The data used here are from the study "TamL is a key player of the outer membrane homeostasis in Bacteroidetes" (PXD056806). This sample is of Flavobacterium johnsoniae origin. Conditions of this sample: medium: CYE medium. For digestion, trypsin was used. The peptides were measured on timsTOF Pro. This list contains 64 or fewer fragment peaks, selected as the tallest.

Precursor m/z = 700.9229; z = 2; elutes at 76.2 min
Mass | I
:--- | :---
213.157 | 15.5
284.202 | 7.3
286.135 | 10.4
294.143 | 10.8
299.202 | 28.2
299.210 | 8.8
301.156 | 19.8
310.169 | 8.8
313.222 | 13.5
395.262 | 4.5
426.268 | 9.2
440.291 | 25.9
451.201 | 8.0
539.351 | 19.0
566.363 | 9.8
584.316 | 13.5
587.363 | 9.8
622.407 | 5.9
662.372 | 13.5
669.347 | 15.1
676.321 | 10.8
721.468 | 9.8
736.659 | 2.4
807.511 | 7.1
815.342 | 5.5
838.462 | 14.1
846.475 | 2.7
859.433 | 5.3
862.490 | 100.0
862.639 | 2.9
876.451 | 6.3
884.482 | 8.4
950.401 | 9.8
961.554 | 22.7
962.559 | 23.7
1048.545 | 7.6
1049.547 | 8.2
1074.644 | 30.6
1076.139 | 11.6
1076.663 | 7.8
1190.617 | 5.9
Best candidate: VGGILVTVIETTAK [90%]
Elemental formula: C63H113N15O20 | Theoretical neutral mass: 1399.8286 Da | Precursor error: +1.9 ppm | Intensity explained: 44% | Cleavages seen: 4 of 13 | Source protein: histidine kinase (SAMN05444388_102406, A0A1M5J6Y5) | Protein positions: 146-159 | Taxon: Flavobacterium johnsoniae | Measured neutral mass: 1399.831 Da | Stretches of unproven order: V1-I4, T7-V8, I9-K14
Matched peaks: 662.372 is y6, 862.490 is y8, 961.554 is y9, 1074.644 is y10, 440.291 is b5, 539.351 is b6, 721.468 is b8-H2O, 962.559 is y9 13C